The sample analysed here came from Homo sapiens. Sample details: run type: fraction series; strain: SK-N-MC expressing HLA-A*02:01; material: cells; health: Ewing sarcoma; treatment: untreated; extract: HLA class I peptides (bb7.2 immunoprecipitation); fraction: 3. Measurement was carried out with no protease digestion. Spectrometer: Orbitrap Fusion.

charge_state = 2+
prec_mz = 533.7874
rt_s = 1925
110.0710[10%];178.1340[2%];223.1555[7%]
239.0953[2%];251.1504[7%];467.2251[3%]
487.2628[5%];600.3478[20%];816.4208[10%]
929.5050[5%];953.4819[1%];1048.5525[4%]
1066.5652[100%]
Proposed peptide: HLTDPSQRL - 0.90
PTMs: none
Formula: C45H75N15O15
Precursor error: +3.3 ppm
Bonds covered: 3 of 8
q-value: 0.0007
Species: Homo sapiens
Peak assignments: [(600.3478, "y5"), (816.4208, "y7"), (929.5050, "y8"), (251.1504, "b2"), (467.2251, "b4"), (223.1555, "a2"), (1066.5652, "prec"), (110.0710, "imm H")]